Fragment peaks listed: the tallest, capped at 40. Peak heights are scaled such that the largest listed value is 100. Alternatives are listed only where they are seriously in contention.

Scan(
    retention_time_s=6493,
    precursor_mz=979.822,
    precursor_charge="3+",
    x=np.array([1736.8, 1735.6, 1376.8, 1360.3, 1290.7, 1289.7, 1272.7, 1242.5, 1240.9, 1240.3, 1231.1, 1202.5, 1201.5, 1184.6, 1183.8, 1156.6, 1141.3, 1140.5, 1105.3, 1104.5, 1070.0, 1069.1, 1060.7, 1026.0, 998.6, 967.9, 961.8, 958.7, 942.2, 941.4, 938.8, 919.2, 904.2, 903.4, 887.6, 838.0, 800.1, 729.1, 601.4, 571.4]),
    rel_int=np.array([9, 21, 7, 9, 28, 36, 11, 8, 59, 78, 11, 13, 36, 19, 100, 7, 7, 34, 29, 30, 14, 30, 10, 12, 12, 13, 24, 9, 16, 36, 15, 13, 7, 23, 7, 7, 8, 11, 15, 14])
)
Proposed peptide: DDKVISAASC(+71.04)TTN(+0.98)C(+71.04)LAPMADTLNKLAK
Assignment confidence: fairly confident, 85%
Could also be: DDKVISAASC(+71.04)TTNC(+71.04)LAPMADTLNKLAK isolated at M+1 - doubtful, 10%
Mods: propionamide on C10, deamidation on N13 and propionamide on C14 | Matched intensity: 61% | Bond coverage: 14 of 26 | From protein: Glyceraldehyde-3-phosphate dehydrogenase (gap, A0A4P9CD46) | Position in protein: 144-170 | Species: Eubacterium maltosivorans | Residues the ladder does not order: N13-L15, M18-K27
What each peak is under the best match: 571.4 [b5+], 601.4 [y11++], 729.1 [b7+], 800.1 [b8+], 838.0 [y15++], 887.6 [b9+], 903.4 [y25+++], 938.8 [y17++], 941.4 [y26+++], 1026.0 [y18++], 1069.1 [y19++], 1104.5 [y10+], 1140.5 [y21++], 1183.8 [y22++], 1201.5 [y11+], 1202.5 [y11+ iso1], 1231.1 [b23-H2O++], 1240.9 [y23++], 1272.7 [y12+], 1289.7 [y24++], 1360.3 [b25++ or b13-H2O+]

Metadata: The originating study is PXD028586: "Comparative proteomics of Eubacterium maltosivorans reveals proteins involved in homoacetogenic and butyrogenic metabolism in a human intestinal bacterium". Sampled organism(s): Eubacterium maltosivorans. Proteolysis was carried out with trypsin. Instrument = LTQ Orbitrap; fragmentation = CID. Fragment tolerance: 0.5 m/z.